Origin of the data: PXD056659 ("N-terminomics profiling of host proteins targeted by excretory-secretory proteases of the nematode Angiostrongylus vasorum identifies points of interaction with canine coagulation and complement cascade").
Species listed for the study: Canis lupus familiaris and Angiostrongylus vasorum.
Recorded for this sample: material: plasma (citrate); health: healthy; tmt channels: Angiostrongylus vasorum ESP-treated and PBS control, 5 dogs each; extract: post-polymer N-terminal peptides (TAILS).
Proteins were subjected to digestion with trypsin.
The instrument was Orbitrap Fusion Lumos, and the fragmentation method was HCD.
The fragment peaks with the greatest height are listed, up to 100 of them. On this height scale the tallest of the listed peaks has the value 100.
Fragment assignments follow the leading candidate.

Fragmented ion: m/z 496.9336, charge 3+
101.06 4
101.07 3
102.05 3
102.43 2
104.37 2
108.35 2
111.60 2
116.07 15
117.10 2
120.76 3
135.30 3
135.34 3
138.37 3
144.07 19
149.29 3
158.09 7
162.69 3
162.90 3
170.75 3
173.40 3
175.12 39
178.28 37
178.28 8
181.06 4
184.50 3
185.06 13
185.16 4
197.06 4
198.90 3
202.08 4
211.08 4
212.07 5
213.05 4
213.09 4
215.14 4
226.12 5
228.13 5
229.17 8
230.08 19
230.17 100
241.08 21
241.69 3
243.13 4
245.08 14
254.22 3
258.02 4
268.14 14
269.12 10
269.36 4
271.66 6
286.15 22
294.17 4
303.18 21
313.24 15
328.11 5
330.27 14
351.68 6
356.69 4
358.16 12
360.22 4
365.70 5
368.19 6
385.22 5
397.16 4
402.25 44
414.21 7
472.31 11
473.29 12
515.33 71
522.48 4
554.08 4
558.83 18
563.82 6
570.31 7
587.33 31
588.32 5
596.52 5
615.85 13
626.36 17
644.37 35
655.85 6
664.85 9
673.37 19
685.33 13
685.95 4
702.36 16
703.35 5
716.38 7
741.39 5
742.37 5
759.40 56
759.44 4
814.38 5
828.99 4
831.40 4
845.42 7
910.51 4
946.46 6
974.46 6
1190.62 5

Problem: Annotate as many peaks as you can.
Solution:
y(1)+ 175.12
y(2)+ 303.18
y(3)+ 402.25
y(4)+ 515.33
y(5)+ 644.37
y(6)+ 759.40
y(7)++ 558.83
y(8)++ 615.85
y(9)++ 673.37
b(1)+ 144.07
b(4)++ 365.70
b(5)+ 845.42
b(6)+ 974.46
y(1)-NH3+ 158.09
y(2)-NH3+ 286.15
y(3)-NH3+ 385.22
y(5)-H2O+ 626.36
y(6)-H2O+ 741.39
y(6)-NH3+ 742.37
y(9)-NH3++ 664.85
b(2)-H2O+ 241.08
b(4)-H2O++ 356.69
b(5)-H2O++ 414.21
a(1)+ 116.07
a(6)+ 946.46
int. DN-CO 202.08
int. EL-CO 215.14
int. VQ 228.13
int. DN 230.08
int. EL 243.13
int. DE 245.08
int. DEL 358.16
int. NK[TMT6plex] 472.31
int. K[TMT6plex]D 473.29
int. DNK[TMT6plex] 587.33
int. DNK[TMT6plex]D 702.36
int. NK[TMT6plex]DE 716.38
Q immonium 101.07
E immonium 102.05
whole tag 230.17

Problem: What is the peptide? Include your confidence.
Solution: [Acetyl]-TDNK[TMT6plex]DELVQR
Confidence: 0.99

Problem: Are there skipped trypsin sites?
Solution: Yes, 1; the enzyme did not cut after K4.

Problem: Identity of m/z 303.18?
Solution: The ion at m/z 303.18 is y(2)+, corresponding to the last 2 residues (QR), charge 1+.